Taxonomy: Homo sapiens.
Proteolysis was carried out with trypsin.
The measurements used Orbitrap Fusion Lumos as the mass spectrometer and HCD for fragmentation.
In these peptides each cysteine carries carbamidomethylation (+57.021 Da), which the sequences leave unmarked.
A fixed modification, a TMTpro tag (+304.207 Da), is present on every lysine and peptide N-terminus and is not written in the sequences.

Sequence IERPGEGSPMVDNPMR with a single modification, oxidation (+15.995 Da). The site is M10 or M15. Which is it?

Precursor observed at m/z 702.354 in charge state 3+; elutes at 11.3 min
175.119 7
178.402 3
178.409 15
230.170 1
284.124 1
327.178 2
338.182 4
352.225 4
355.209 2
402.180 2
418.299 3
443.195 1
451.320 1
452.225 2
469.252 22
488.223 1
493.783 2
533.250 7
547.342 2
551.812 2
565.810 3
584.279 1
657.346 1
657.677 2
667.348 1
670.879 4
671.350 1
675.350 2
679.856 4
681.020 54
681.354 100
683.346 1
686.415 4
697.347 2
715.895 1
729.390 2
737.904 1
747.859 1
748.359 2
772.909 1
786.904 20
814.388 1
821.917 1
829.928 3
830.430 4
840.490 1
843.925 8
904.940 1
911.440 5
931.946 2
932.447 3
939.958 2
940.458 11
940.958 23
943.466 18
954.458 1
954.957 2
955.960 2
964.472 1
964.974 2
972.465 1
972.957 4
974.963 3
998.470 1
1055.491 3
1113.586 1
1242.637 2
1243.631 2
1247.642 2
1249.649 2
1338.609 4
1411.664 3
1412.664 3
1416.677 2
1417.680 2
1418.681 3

M15 is the modified position, so the peptide reads IERPGEGSPMVDNPM[Oxidation]R. A modification at M15 accounts for y4 at 533.250, b12++ at 786.904 and b13++ at 843.925, whereas one at M10 does not.

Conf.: very high, 99%
Identified fragments: 175.119 [y1], 352.225 [b3++], 355.209 [y3-CH4SO], 402.180 [y3-NH3], 418.299 [b1], 469.252 [y4-CH4SO], 488.223 [y8++], 493.783 [b6++], 533.250 [y4], 547.342 [b2], 565.810 [b8++], 584.279 [y5-CH4SO], 679.856 [b10++], 681.020 [precursor-CH4SO+++], 681.354 [precursor-CH4SO+++ isotope], 683.346 [y6-CH4SO], 686.415 [b3-NH3], 729.390 [b11++], 786.904 [b12++], 814.388 [y7-CH4SO], 840.490 [b5-NH3], 843.925 [b13++], 911.440 [y8-CH4SO], 998.470 [y9-CH4SO], 1055.491 [y10-CH4SO], 1113.586 [b8-NH3], 1338.609 [y13-CH4SO]